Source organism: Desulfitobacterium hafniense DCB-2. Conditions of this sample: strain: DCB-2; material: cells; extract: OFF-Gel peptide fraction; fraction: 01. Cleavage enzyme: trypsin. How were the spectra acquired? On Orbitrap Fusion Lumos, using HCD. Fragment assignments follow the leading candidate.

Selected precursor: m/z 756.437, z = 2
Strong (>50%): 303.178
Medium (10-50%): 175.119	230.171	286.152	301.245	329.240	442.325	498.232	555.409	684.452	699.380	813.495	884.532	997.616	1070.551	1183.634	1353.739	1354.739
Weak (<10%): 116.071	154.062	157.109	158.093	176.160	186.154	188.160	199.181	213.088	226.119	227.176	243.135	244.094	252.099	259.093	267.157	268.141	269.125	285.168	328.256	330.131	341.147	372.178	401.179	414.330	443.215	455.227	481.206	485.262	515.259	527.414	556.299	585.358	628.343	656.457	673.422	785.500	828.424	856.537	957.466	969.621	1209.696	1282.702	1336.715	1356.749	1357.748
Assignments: y2 303.178 | tag ion 230.171 | b5 813.495 | b6 884.532 | b1 329.240 | b2 442.325 | a1 301.245 | b4 684.452 | b3 555.409 | y10 1183.634 | y1 175.119 | y2-NH3 286.152 | y4-NH3 498.232 | y9 1070.551 | b7 997.616 | y6 699.380 | y4 515.259 | y8 957.466 | y7 828.424 | a5 785.500 | y2-H2O 285.168 | b9 1209.696 | int(PDQ) 341.147 | int(PD) 213.088 | a2 414.330 | a6 856.537 | int(EEA) 330.131 | y1-NH3 158.093 | a4 656.457 | a3 527.414 | y5 628.343 | y3-NH3 401.179 | int(LI-CO) 199.181 | int(IEEA) 443.215 | a7 969.621 | int(IE) 243.135 | y1-H2O 157.109 | int(EE) 259.093 | int(DQ) 244.094 | int(IEE) 372.178 | int(LI) 227.176 | int(LIEE) 485.262
Best candidate: [TMT6plex]-VLIEEALPDQR
Confidence in the match: 0.99
Could also be: n/a
PTMs: a TMT 6/10/11-plex tag on the N-terminus | Theoretical neutral mass: 1510.8558 Da | Intensity explained: 85% | Backbone bonds with an ion: 9 of 10 | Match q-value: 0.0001 | Protein: Ribosomal protein uS12 methylthiotransferase RimO (rimO, Q24W37) | Residues the ladder does not order: P8-D9